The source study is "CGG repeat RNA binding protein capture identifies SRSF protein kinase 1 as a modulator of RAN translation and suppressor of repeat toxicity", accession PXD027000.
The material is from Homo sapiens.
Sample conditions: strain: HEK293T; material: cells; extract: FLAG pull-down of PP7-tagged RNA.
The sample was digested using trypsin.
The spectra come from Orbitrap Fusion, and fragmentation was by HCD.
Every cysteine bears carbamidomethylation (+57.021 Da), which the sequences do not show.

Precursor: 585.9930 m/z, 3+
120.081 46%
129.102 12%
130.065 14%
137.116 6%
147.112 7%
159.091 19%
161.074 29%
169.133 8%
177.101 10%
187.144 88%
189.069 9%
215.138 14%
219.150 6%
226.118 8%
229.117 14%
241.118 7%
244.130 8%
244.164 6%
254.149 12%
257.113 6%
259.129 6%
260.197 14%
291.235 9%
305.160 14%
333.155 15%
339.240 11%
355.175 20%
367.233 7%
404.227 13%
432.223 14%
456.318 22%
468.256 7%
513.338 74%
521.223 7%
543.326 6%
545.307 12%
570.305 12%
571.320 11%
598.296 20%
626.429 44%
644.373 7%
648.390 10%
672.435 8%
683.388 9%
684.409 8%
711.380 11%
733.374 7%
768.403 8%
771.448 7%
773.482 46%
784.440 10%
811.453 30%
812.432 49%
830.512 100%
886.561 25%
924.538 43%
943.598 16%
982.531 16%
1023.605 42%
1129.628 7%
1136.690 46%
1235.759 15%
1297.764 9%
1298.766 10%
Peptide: GMGGAFVLVLYDEIK(+8.01)K(+8.01) (50%); or GMGGAFVLVLYDELK(+8.01)K(+8.01) (50%)
Fragment annotation for the first candidate:
291.24,y2
648.39,y5
811.45,y6
924.54,y7
1023.61,y8
1136.69,y9
1235.76,y10
189.07,b2
521.22,b6
733.37,b8
137.12,y1-H2O
161.07,a2
333.16,internal-GGAF
120.08,imm F